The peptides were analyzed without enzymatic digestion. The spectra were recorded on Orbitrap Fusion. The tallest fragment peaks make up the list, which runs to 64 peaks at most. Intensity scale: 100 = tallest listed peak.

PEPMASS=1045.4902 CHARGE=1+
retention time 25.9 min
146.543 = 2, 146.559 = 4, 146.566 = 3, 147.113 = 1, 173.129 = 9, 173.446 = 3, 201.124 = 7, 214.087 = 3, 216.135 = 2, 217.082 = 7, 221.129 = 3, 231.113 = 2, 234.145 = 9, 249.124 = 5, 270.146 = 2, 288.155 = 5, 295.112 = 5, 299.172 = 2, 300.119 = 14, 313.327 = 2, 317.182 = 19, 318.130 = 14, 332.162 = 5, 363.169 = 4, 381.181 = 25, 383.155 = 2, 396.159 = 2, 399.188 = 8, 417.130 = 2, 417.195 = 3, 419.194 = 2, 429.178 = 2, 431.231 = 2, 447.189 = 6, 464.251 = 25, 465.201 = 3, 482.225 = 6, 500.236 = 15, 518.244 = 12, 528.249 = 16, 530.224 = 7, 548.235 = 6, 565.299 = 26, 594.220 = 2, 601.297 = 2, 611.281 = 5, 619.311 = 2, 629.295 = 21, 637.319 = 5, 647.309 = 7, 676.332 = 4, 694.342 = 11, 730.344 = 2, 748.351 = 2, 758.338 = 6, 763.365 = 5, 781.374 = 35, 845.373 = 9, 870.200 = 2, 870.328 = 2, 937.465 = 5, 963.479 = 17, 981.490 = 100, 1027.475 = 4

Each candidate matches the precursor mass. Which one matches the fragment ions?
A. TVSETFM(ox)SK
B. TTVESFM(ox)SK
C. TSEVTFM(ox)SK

Option A. Looking at matched b and y ions, we get 11 for A, 5 for B and 8 for C.

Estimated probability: 99%
Peak identities: 147.113 = y1 | 234.145 = y2 | 381.181 = y3 | 528.249 = y4 | 629.295 = y5 | 758.338 = y6 | 845.373 = y7 | 201.124 = b2 | 288.155 = b3 | 417.195 = b4 | 518.244 = b5 | 216.135 = y2-H2O | 317.182 = y3-CH4SO | 363.169 = y3-H2O | 464.251 = y4-CH4SO | 565.299 = y5-CH4SO | 611.281 = y5-H2O | 694.342 = y6-CH4SO | 781.374 = y7-CH4SO | 399.188 = b4-H2O | 500.236 = b5-H2O | 647.309 = b6-H2O | 748.351 = b7-CH4SO | 173.129 = a2 | 981.490 = parent-CH4SO | 1027.475 = parent-H2O | 300.119 = SET-H2O internal | 318.130 = SET internal | 396.159 = TFM(ox) internal | 465.201 = SETF internal